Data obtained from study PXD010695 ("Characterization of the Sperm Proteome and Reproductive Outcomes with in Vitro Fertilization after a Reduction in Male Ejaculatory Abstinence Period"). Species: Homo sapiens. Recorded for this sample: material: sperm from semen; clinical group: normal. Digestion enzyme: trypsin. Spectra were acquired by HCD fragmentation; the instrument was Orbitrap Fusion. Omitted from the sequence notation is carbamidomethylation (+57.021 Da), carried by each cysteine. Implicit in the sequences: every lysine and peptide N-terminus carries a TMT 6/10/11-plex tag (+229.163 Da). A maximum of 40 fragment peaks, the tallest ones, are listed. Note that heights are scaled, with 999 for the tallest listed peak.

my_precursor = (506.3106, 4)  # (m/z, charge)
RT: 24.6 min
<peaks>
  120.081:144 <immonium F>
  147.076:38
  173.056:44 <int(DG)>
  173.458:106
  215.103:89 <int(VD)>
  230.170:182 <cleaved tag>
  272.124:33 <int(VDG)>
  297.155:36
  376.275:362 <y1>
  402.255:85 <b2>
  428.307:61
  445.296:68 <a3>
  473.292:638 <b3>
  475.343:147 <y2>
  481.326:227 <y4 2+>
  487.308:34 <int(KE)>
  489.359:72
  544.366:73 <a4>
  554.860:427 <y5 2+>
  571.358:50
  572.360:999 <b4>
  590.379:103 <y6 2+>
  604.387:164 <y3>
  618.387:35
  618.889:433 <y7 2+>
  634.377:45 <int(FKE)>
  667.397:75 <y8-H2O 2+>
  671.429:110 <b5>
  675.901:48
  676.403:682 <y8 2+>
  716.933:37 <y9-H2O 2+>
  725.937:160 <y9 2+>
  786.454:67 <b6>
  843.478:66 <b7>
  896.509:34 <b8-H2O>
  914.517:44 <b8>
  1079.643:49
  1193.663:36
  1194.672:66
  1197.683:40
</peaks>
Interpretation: ATAVVDGAFKEVK
Estimated confidence: 0.99
Mods: only the fixed ones
Protein: Peroxiredoxin-2 (PRDX2, P32119)
Order taken from the database: A1-T2